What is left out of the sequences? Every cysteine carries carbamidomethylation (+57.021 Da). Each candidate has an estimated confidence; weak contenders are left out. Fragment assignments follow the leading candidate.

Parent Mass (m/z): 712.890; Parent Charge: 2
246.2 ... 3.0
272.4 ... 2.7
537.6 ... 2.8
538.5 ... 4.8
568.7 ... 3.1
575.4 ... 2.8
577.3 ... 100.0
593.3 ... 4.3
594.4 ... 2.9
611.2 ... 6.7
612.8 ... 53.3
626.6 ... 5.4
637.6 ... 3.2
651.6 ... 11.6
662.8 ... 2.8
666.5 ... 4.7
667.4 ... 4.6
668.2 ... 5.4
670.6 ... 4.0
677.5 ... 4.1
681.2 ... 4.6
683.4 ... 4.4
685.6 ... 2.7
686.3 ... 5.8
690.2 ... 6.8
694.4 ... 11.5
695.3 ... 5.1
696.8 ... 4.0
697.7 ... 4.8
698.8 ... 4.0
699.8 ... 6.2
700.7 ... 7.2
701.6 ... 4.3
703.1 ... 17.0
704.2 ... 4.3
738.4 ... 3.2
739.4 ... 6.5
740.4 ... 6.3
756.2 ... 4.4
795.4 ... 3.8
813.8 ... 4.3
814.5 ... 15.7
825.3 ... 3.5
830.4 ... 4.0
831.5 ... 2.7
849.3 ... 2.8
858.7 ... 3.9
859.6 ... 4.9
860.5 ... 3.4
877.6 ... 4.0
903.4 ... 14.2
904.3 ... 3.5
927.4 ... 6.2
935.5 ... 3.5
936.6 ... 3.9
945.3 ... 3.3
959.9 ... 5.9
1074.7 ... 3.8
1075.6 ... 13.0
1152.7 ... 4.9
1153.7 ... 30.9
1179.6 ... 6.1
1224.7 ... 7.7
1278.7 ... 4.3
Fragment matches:
651.6  y6
814.5  y7 +Y
1153.7  y10 +PEI
577.3  y10^2
1224.7  y11 +A
612.8  y11^2
272.4  b3 +SIA
611.2  b6 +PEI
593.3  b6-H2O
Top hit: SIAPEIYGNLDVK(+6)
Chance of being right: 0.99
Close rivals: none
Calculated monoisotopic mass: 1423.7654 Da | Backbone bonds with an ion: 4 of 12 | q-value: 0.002 | Source protein: DNA replication licensing factor MCM7 (MCM7, P38132) | Protein positions: 417-429 | Organism: Saccharomyces cerevisiae | Observed mass: 1423.765 Da | Residues whose order the peaks leave open: S1-I2, P4-I6, G8-K13

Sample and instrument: organism=Saccharomyces cerevisiae. Enzymatic digestion was performed using trypsin. Instrument = LTQ Orbitrap. Fragments were measured at unit resolution, so match them within 0.5 m/z.